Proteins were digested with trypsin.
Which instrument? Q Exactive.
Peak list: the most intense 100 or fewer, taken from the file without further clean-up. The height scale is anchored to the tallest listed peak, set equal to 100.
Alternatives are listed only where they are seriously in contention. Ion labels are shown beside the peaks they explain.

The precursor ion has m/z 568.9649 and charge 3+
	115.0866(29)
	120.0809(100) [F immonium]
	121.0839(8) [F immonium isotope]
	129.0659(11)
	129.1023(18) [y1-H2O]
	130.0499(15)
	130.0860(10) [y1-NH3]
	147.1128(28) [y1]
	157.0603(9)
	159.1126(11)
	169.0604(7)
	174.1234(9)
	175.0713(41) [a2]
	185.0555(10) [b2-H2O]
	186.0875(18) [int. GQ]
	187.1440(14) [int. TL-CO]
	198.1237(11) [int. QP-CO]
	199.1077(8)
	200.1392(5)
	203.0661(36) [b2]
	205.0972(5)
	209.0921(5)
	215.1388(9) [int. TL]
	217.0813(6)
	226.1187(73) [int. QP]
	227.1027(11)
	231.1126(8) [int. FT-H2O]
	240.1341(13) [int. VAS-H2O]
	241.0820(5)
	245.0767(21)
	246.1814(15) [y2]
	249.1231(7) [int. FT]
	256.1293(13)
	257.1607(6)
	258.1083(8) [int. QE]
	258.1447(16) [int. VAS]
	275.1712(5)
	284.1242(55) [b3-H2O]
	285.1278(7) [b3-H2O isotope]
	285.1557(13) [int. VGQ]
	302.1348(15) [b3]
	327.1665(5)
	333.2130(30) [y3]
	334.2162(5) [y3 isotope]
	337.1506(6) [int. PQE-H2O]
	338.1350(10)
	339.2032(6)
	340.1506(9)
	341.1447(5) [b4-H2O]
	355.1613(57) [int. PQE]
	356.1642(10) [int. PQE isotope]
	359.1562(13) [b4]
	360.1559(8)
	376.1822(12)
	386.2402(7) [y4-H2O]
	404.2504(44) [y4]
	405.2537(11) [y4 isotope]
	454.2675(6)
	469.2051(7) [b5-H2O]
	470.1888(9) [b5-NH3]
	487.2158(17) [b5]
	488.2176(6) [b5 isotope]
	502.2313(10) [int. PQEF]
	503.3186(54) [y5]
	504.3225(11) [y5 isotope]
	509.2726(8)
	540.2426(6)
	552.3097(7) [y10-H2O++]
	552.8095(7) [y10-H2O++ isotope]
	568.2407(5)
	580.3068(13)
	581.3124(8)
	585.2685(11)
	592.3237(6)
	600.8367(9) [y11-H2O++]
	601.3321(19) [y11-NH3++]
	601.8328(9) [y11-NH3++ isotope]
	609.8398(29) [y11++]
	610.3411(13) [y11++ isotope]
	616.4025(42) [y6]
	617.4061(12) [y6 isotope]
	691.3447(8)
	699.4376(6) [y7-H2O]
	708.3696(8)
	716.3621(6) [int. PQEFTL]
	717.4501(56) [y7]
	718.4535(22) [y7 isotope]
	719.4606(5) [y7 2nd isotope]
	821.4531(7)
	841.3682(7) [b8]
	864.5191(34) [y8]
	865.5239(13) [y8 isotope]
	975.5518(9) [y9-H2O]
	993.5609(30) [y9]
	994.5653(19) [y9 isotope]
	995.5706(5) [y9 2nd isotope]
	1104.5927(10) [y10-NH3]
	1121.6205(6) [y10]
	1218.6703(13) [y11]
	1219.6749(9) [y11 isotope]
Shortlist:
* DSVGQPQEFTLVASVK | 99%
Elemental formula: C75H121N19O26
Theoretical neutral mass: 1703.8730 Da
Precursor error: -0.1 ppm
Matched intensity: 80%
Backbone bonds with an ion: 14 of 15
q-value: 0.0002
Observed mass: 1703.873 Da
Probable co-eluting peptide: FGSEFSPELQASFQK, charge 3, m/z 567.94; its peaks: b2 205.0972, y2 275.1712, y4 509.2726, b5 568.2407, y5 580.3068, y6 708.3696, y7 821.4531